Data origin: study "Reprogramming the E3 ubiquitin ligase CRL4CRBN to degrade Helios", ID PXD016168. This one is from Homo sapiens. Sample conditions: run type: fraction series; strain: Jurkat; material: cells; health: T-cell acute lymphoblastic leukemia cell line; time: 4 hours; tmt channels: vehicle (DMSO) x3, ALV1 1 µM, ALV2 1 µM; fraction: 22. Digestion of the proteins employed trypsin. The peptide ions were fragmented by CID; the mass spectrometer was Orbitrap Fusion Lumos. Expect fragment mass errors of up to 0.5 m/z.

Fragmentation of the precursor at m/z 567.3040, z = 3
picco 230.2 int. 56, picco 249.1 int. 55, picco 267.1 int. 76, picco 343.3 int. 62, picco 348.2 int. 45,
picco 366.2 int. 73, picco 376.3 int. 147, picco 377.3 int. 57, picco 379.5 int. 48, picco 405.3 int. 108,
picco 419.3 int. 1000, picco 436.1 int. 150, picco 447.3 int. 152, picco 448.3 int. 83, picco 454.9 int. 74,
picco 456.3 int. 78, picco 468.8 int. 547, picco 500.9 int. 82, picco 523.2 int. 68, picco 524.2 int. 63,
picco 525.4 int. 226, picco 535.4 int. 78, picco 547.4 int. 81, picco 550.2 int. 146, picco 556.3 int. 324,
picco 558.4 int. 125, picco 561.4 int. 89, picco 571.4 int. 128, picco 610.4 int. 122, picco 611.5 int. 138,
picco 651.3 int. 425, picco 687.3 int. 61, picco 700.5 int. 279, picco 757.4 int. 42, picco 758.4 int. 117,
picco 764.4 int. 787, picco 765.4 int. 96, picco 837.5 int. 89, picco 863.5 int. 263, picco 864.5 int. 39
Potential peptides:
- (+229.16)-LLDEHVLTC(+57.02)TNR - 0.99
Mods: a TMT 6/10/11-plex tag on the N-terminus and carbamidomethylation on C9
Formula: C69[13C]4H123N20[15N]O23S
Mass error: -1.4 ppm
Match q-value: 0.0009
Protein's organism: Homo sapiens
Neutral mass: 1698.890 Da
Residues whose order the peaks leave open: C9-R12
Fragment annotation: 343.3 b1 | 419.3 b5^2 | 456.3 b2 | 468.8 b6^2 | 500.9 y8^2 | 525.4 b7^2 | 550.2 y4 | 556.3 y9-18^2 | 561.4 parent-18^3 | 571.4 b3 | 651.3 y5 | 700.5 b4 | 764.4 y6 | 765.4 y6 13C | 837.5 b5 | 863.5 y7 | 864.5 y7 13C